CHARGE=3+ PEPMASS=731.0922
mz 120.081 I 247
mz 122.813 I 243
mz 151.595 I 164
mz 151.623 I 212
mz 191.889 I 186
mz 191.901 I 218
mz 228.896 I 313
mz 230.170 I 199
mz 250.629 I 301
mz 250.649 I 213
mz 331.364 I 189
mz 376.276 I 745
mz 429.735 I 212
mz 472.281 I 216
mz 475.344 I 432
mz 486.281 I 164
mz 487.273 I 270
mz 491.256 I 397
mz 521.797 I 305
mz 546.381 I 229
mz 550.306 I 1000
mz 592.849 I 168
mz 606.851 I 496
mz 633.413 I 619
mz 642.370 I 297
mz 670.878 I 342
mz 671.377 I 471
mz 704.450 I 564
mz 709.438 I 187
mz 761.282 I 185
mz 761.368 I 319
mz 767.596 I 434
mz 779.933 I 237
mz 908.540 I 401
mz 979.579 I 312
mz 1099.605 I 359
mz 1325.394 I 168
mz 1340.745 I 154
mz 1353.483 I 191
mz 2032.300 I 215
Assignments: y1+ 376.276; y2+ 475.344; y3+ 546.381; y4+ 633.413; y5+ 704.450; y7+ 908.540; y8+ 979.579; b6++ 429.735; b7++ 486.281; b8++ 521.797; b9+ 1099.605; b9++ 550.306; b10++ 606.851; b11++ 642.370; b12+ 1340.745; b12++ 670.878; b14++ 779.933; imm(F) 120.081; tag ion 230.170; b12++ isotope 671.377
Proposed sequence: (tmt)-RAGTENIAGIAGFASAVK(tmt) (high, 99%)
Modifications: a TMT 6/10/11-plex tag on the N-terminus and a TMT 6/10/11-plex tag on K18
Elemental formula: C91[13C]8H165N25[15N]2O28
Calculated monoisotopic mass: 2190.2526 Da
Precursor error: +1.0 ppm
Order not shown by the fragments: R1-N6

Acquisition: Origin (species): Lacticaseibacillus rhamnosus. Sample details: strain: BS-Pro-8 (KCTC 15876BP); material: bacterial vesicles (extracellular vesicles and cell-derived vesicles, pooled); method: TMT 6-plex, nano-LC C18, Orbitrap Exploris 480; tmt channels: extracellular vesicles and cell-derived vesicles. The enzyme used for digestion was trypsin. Precursors were fragmented using HCD.